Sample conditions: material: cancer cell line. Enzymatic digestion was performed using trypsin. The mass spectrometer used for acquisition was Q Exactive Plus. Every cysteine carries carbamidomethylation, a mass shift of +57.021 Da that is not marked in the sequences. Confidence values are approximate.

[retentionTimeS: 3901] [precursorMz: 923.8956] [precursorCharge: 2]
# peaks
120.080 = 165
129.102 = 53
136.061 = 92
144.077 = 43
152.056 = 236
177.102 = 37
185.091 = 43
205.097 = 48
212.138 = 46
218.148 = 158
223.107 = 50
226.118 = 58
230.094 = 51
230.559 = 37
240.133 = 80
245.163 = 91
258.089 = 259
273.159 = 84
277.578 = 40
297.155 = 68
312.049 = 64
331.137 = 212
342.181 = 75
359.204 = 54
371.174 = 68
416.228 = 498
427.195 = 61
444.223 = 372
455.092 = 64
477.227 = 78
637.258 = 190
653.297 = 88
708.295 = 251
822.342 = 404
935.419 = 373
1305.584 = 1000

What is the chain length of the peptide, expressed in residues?
Peptide length = 17 residues.

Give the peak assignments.
218.15  y2 +AK
477.23  y5 +SGD
637.26  y6 +C
708.30  y7 +A
822.34  y8 +N
935.42  y9 +L
1305.58  y12 +PCI
653.30  y12++
205.10  b2 +GF
129.10  y1-H2O
331.14  b4-H3PO4
444.22  b5-H3PO4
177.10  a2
230.09  PC-CO internal
258.09  PC internal
371.17  LPC internal
120.08  Imm-F

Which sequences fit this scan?
GFGS(ph)LPCILNACSGDAK
Assignment confidence: 99%

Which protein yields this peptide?
Protein spire homolog 2 (SPIRE2, Q8WWL2), residues 368 to 384.